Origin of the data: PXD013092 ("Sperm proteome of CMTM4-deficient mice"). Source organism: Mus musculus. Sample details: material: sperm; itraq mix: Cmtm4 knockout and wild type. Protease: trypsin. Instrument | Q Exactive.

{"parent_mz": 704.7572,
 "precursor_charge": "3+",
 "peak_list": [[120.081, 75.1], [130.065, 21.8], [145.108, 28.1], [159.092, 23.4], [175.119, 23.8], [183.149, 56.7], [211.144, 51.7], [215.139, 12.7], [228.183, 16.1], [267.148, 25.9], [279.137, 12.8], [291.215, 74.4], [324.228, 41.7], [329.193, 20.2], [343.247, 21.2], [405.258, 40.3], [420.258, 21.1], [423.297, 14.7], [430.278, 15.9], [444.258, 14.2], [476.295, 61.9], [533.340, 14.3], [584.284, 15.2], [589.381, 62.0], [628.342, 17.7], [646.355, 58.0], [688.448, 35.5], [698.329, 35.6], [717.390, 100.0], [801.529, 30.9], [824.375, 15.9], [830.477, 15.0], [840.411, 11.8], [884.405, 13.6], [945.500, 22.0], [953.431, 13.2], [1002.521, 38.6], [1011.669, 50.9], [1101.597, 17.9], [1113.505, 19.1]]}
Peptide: (itraq4)-VVSSEALDGVPILVLANK(itraq4)
Probability correct: 99%
Modifications: an iTRAQ 4-plex tag on the N-terminus and an iTRAQ 4-plex tag on K18; Mass error: +2.5 ppm; Explained intensity: 68%; Species: Mus musculus
Annotation:
145.11  intact tag
183.15  int(PI-CO)
211.14  int(PI)
291.22  y1
324.23  int(PIL)
343.25  b2
405.26  y2
423.30  int(VPIL)
430.28  b3
476.30  y3
589.38  y4
628.34  b5-H2O
646.36  b5
688.45  y5
717.39  b6
801.53  y6
830.48  b7
945.50  b8
1002.52  b9
1011.67  y8
1101.60  b10